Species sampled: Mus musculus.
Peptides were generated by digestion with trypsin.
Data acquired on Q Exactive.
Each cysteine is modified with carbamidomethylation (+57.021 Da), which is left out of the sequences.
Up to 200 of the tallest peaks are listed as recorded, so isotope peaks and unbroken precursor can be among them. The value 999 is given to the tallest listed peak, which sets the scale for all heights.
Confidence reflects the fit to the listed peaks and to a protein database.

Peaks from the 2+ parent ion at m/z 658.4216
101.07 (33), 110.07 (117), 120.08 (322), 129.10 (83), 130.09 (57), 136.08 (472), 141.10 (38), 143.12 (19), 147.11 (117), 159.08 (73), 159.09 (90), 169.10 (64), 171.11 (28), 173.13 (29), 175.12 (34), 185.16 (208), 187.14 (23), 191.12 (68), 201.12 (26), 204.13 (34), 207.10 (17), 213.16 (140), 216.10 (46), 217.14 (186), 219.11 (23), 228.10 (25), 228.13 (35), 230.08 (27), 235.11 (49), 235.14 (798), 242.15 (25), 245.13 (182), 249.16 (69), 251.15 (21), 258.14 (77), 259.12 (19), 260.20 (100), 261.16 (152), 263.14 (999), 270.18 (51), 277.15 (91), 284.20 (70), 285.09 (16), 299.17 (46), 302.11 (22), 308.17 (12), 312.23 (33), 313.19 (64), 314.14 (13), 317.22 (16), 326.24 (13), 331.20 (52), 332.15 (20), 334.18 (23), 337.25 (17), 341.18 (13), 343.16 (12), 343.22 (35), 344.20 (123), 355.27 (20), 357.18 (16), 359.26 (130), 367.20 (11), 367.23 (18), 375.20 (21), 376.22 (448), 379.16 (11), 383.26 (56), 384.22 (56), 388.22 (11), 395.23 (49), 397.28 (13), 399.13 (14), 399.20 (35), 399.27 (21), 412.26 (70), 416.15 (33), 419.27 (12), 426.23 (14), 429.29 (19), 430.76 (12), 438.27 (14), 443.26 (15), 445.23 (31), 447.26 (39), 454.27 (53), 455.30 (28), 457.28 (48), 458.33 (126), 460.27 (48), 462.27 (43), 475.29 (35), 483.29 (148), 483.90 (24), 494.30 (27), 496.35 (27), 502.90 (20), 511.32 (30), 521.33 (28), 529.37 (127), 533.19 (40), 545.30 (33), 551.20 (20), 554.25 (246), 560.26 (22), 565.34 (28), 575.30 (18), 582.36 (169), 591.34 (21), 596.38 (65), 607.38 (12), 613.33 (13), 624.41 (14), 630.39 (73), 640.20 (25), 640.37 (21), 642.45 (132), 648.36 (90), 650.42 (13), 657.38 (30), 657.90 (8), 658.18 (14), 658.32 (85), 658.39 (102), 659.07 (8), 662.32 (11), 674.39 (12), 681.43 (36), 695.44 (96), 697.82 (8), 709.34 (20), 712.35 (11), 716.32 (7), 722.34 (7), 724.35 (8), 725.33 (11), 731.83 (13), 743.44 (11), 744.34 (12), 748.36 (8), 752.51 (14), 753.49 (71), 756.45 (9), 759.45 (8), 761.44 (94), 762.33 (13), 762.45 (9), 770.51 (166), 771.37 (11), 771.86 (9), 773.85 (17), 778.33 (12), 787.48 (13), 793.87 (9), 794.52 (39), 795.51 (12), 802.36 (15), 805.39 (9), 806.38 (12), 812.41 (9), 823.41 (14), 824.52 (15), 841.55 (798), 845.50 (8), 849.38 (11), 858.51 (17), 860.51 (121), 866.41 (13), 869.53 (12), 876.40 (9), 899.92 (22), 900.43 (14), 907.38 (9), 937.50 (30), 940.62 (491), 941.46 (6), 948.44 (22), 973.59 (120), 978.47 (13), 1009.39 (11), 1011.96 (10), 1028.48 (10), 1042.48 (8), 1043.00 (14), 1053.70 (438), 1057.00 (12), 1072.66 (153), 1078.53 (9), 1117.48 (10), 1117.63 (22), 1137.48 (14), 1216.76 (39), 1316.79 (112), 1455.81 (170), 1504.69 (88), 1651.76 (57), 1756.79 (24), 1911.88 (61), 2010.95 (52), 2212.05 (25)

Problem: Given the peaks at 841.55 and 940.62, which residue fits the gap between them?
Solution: It works out to 99.07, which fits valine (V) (residue mass 99.07).

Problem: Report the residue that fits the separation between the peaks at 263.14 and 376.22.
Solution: Spacing 113.08 -> leucine or isoleucine (L/I), residue mass 113.08.

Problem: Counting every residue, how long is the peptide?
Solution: 12 residues.

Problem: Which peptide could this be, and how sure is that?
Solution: VYLVAQLAVVLK
Posterior probability: 99%

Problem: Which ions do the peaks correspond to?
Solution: [(263.14, "b2"), (235.14, "a2"), (841.55, "y8"), (940.62, "y9"), (136.08, "Y immonium"), (376.22, "b3"), (1053.70, "y10"), (185.16, "internal LV-CO"), (245.13, "b2-H2O"), (770.51, "y7"), (213.16, "internal LV"), (642.45, "y6"), (359.26, "y3"), (529.37, "y5"), (458.33, "y4"), (147.11, "y1"), (260.20, "y2"), (277.15, "internal YL"), (129.10, "y1-H2O"), (753.49, "y7-NH3"), (284.20, "internal LVA"), (412.26, "internal LVAQ"), (249.16, "internal YL-CO"), (313.19, "internal AQL"), (130.09, "y1-NH3"), (383.26, "internal LAVV"), (384.22, "internal AQLA"), (270.18, "internal AVV"), (457.28, "b4-H2O"), (299.17, "internal VAQ"), (1216.76, "y11"), (447.26, "internal YLVA"), (475.29, "b4"), (312.23, "internal VVL"), (101.07, "Q immonium"), (171.11, "internal VA"), (242.15, "internal QL"), (143.12, "internal VA-CO"), (858.51, "b8"), (824.52, "y8-NH3"), (674.39, "b6")]